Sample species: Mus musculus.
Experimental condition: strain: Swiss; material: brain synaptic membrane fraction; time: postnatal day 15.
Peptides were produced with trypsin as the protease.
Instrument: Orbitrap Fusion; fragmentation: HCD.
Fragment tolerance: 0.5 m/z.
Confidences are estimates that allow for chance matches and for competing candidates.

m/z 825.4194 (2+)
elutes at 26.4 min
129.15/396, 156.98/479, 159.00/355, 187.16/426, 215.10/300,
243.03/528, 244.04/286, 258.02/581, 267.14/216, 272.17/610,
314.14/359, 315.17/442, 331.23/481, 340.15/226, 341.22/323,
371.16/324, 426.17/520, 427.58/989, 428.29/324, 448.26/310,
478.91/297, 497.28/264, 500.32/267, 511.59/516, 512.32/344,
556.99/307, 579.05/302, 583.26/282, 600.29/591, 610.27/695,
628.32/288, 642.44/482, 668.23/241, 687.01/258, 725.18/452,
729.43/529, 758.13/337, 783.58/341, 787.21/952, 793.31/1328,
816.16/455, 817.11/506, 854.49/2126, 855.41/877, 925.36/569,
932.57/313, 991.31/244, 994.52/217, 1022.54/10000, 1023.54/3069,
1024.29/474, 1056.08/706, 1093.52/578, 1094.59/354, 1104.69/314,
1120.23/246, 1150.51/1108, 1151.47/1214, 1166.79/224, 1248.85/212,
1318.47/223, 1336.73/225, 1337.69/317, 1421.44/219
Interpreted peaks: y2 = 272.17 | y8 = 854.49 | y8 2+ = 427.58 | y9 = 925.36 | y10 = 1022.54 | y11 = 1093.52 | y12 = 1150.51 | y14 = 1336.73 | b2 = 243.03 | b3 = 314.14 | b4 = 371.16 | b5 = 500.32 | b7 = 628.32 | b8 = 725.18 | y1-H2O = 156.98 | b7-H2O = 610.27 | a2 = 215.10 | a7 = 600.29 | y8 isotope = 855.41 | y10 isotope = 1023.54
Putative peptide: LEAGEGAPAPGTAQQPR, 90%
Chemical formula: C69H112N22O25
Calculated monoisotopic mass: 1648.8169 Da
Mass error: +4.5 ppm
Cleavages seen: 9 of 16
Species: Mus musculus
Precursor neutral mass: 1648.824 Da
Stretches of unproven order: L1-E2, P10-Q15, P16-R17